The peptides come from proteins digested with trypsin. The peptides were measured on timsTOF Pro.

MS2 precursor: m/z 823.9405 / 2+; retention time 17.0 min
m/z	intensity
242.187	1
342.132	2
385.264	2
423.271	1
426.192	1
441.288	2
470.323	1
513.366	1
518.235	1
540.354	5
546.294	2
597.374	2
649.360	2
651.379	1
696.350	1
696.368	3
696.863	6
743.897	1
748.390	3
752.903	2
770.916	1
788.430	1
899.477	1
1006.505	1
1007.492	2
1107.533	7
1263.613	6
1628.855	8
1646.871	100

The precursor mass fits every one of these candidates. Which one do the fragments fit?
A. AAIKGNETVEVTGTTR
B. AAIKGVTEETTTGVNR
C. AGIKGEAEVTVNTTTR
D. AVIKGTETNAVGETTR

B
Count the b and y ions that match: 5 for A, 10 for B, 2 for C and 1 for D.

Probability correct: 0.99
Fragment annotation:
m/z 423.271: b5-H2O
m/z 441.288: b5
m/z 540.354: b6
m/z 546.294: y5
m/z 696.368: y13(2+)
m/z 743.897: y14-H2O(2+)
m/z 748.390: y7
m/z 752.903: y14(2+)
m/z 788.430: y15(2+)
m/z 899.477: b9
m/z 1107.533: y10
m/z 1263.613: y12
m/z 1646.871: prec